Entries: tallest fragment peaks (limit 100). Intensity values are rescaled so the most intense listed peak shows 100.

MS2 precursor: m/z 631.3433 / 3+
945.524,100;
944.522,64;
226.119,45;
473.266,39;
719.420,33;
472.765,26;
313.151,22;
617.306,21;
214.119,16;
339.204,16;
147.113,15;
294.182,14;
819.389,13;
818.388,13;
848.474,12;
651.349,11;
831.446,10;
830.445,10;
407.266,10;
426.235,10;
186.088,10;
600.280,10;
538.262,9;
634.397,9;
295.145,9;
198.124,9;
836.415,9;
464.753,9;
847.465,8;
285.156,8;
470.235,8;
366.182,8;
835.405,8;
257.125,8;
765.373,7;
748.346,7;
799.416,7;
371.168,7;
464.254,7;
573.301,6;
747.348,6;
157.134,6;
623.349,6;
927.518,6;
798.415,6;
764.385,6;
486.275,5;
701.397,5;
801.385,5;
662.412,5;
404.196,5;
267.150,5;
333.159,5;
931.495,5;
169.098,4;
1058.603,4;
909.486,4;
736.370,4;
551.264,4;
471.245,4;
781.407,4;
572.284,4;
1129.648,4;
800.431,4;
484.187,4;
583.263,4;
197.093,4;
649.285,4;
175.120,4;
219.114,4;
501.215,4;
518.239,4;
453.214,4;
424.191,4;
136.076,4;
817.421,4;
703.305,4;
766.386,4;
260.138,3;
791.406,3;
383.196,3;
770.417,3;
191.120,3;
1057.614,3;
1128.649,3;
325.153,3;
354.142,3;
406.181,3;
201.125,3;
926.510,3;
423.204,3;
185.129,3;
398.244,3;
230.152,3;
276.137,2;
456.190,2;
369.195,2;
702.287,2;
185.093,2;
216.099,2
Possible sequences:
* VNAGQFFALPQSPQLFK (0.99)
Theoretical neutral mass: 1890.9992 Da | Precursor error: +4.7 ppm | Bond coverage: 11 of 16 | Measured neutral mass: 1891.008 Da | Order taken from the database: V1-N2, G4-Q5, Q11-Q14
Fragment annotation: 944.522 is y8; 472.765 is y8^2; 313.151 is int. PQS; 617.306 is b6; 214.119 is b2; 339.204 is int. LPQ; 147.113 is y1; 294.182 is y2; 819.389 is b8-17 isotope; 818.388 is b8-17; 651.349 is int. PQSPQL; 831.446 is y15-17^2; 830.445 is y7-17; 407.266 is y3; 426.235 is int. LPQS; 600.280 is b6-17; 538.262 is int. PQSPQ; 847.465 is y7; 285.156 is b3; 470.235 is b5; 366.182 is int. FFA; 835.405 is b8; 257.125 is int. AGQ; 371.168 is int. NAGQ; 464.254 is y8-17^2; 747.348 is b7-17; 486.275 is int. PQLF; 701.397 is y6-18; 404.196 is int. AGQF; 267.150 is b3-18; 333.159 is int. GQF; 1129.648 is y10 isotope; 197.093 is b2-17; 453.214 is b5-17; 1057.614 is y9; 1128.649 is y10; 325.153 is b4-17; 926.510 is y8-18; 423.204 is int. QFF

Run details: Source species: Burkholderia sp. H5.7(2011). Recorded for this sample: strain: SRS-46; genome: SAMN08567954; material: cells; treatment: untreated (no uranium); dose: 0 µM uranium; time: 1 day; medium: 4 M medium with 0.04% yeast extract. Enzymatic digestion was performed using trypsin. Note that the instrument was Q Exactive.